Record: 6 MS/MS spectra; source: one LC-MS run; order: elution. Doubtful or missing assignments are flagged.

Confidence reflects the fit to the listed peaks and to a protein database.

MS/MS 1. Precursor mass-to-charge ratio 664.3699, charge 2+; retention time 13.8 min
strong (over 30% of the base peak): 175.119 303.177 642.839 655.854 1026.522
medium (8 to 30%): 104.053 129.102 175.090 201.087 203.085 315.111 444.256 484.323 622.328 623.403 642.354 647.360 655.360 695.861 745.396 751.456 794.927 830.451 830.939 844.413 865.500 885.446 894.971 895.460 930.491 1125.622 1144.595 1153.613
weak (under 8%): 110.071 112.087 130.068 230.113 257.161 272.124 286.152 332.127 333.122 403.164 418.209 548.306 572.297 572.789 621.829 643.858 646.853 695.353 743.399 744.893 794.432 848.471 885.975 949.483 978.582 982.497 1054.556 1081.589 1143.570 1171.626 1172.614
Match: AGTCINQRPIVR - strong
Fragment annotation:
112.09 → Imm-R-NH3
175.12 → y(1)
230.11 → b(3)
257.16 → y(2)-NH3
315.11 → b(4)-H2O
333.12 → b(4)
484.32 → y(4)
623.40 → y(5)-NH3
655.36 → prec-H2O++
655.85 → prec-NH3++
751.46 → y(6)-NH3
844.41 → b(8)
865.50 → y(7)-NH3
978.58 → y(8)-NH3
1081.59 → y(9)-NH3
1125.62 → a(11)
1153.61 → b(11)

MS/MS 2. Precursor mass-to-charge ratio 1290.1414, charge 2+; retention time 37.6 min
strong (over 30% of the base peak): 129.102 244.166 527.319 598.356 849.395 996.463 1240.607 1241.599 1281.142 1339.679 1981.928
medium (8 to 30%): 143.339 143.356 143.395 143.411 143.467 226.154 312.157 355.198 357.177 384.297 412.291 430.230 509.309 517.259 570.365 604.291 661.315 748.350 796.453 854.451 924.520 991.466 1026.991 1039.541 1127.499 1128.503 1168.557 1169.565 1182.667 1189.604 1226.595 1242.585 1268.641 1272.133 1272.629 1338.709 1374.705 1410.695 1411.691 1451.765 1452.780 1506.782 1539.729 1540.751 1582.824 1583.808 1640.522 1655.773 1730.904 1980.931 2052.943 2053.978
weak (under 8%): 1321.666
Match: KLGLDAPTGADEAVLMFTSGSSGEPK via the M+1 peak - very strong
Fragment annotation:
129.10 → y(1)-H2O
226.15 → y(2)-H2O
244.17 → y(2)
355.20 → y(3)-H2O
357.18 → int. GLDA
384.30 → a(4)
412.29 → b(4)
430.23 → y(4)
509.31 → b(5)-H2O
517.26 → y(5)
527.32 → b(5)
570.37 → a(6)
598.36 → b(6)
604.29 → y(6)
661.32 → y(7)
748.35 → y(8)
796.45 → b(8)
849.40 → y(9)
924.52 → b(10)
996.46 → y(10)
1039.54 → b(11)
1127.50 → y(11)
1128.50 → y(11) isotope
1240.61 → y(12)
1281.14 → prec-NH3++
1321.67 → b(14)-NH3
1338.71 → b(14)
1339.68 → y(13)
1410.70 → y(14)
1411.69 → y(14) isotope
1451.77 → b(15)
1452.78 → b(15) isotope
1539.73 → y(15)
1582.82 → b(16)
1980.93 → y(20)
1981.93 → y(20) isotope

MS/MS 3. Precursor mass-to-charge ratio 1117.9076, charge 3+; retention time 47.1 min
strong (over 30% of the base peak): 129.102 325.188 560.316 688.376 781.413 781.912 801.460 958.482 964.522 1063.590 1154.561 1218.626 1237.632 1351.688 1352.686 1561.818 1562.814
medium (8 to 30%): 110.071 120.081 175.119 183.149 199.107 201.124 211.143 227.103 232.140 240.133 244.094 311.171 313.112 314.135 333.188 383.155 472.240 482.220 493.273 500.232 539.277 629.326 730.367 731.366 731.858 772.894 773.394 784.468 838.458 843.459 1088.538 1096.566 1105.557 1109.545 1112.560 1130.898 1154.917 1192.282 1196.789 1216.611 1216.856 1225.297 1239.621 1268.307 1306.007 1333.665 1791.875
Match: NSKGELTLDFINESELPLNC[+71.0371]VYIQNLTGR - moderate
Fragment annotation:
120.08 → Imm-F
175.12 → y(1)
183.15 → int. LP-CO
211.14 → int. LP
232.14 → y(2)
244.09 → int. NE
325.19 → int. PLN
333.19 → y(3)
560.32 → y(5)
629.33 → b(6)
688.38 → y(6)
730.37 → b(7)
731.37 → b(13)++
772.89 → y(13)-NH3++
773.39 → y(13)-NH3++ isotope
781.41 → y(13)++
781.91 → y(13)++ isotope
801.46 → y(7)
843.46 → b(8)
958.48 → b(9)
964.52 → y(8)
1063.59 → y(9)
1088.54 → b(10)-NH3
1105.56 → b(10)
1218.63 → b(11)
1237.63 → y(10)
1333.67 → y(11)-H2O
1351.69 → y(11)
1561.82 → y(13)
1562.81 → y(13) isotope

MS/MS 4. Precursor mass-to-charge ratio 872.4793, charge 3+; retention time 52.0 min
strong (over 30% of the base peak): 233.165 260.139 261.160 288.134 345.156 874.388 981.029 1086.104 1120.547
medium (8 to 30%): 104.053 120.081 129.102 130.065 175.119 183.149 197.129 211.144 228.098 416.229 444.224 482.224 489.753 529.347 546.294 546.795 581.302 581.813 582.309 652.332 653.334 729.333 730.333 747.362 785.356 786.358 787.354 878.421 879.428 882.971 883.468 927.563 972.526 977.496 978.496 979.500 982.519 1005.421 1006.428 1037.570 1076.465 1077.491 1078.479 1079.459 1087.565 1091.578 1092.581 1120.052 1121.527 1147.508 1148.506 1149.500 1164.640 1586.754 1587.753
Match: TWGVPLPVFFDENGKAVLDAALVR via the M+1 peak - strong
Fragment annotation:
120.08 → Imm-F
175.12 → y(1)
260.14 → a(2)
288.13 → b(2)
345.16 → b(3)
416.23 → a(4)
444.22 → b(4)
529.35 → y(5)
882.97 → y(16)++
883.47 → y(16)++ isotope
927.56 → y(9)
981.03 → y(18)++
1037.57 → y(19)++
1086.10 → y(20)++

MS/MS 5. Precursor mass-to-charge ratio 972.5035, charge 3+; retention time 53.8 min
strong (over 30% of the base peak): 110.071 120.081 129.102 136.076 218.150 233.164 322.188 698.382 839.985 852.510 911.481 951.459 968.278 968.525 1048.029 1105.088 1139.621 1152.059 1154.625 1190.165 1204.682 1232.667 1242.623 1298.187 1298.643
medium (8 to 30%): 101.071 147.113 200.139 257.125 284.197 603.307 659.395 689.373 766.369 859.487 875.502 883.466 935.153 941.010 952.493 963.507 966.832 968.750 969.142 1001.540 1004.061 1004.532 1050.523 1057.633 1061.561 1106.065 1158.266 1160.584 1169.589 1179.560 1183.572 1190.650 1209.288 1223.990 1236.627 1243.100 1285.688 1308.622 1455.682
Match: IGLFFQNPEATKLFEEVNAYGEELR via the M+1 peak - moderate; IGLFFQN[+0.9840]PEATKLFEEVNAYGEELR - very weak
The extra dalton could be deamidation or an isotope peak.
Fragment annotation (best match):
101.07 → Imm-Q
120.08 → Imm-F
136.08 → Imm-Y
284.20 → b(3)
603.31 → y(5)
689.37 → b(6)-NH3
766.37 → y(6)
951.46 → y(8)
1048.03 → y(18)++
1050.52 → y(9)
1179.56 → y(10)
1242.62 → y(21)++
1308.62 → y(11)
1455.68 → y(12)

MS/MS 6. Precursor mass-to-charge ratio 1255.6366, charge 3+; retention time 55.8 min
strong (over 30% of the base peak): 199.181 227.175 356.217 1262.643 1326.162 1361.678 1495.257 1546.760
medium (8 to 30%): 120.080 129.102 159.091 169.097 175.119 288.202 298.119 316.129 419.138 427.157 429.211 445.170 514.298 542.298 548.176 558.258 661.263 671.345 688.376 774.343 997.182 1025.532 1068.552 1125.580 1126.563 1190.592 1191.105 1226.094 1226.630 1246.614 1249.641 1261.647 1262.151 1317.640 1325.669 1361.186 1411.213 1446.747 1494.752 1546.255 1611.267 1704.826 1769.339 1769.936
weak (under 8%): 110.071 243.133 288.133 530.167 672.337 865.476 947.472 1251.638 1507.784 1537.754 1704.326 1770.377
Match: IIEWECPAVAQAAMISGVAQ[+0.9840]SPIRDMEAYTLELR via the M+2 peak - strong
Fragment annotation:
159.09 → Imm-W
169.10 → int. PA
175.12 → y(1)
199.18 → a(2)
227.18 → b(2)
243.13 → int. IE
288.13 → int. EW-CO
288.20 → y(2)
298.12 → int. EW-H2O
316.13 → int. EW
356.22 → b(3)
419.14 → int. WEC
429.21 → int. IEW
445.17 → int. EWE
542.30 → b(4)
558.26 → int. IEWE
671.35 → b(5)
774.34 → b(6)
865.48 → y(7)
947.47 → y(16)++
1025.53 → y(18)++
1191.11 → y(21)++
1226.63 → y(22)++
1262.15 → b(24)++
1262.64 → b(24)++ isotope
1317.64 → y(24)-NH3++
1326.16 → y(24)++
1361.68 → y(25)++
1411.21 → y(26)++
1446.75 → y(27)++
1495.26 → y(28)++
1537.75 → y(29)-H2O++
1546.76 → y(29)++
1611.27 → y(30)++
1704.33 → y(31)++
1704.83 → y(31)++ isotope

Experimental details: Sample: Akkermansia muciniphila ATCC BAA-835. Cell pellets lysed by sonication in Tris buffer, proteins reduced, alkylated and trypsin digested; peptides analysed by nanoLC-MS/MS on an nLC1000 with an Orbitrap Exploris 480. Sample details: strain: MucT (ATCC BAA-835); material: cells; medium: basal medium; treatment: vehicle control; time: 21 h. Digested with trypsin. Instrument used: Orbitrap Exploris 480. Fragmentation used: HCD.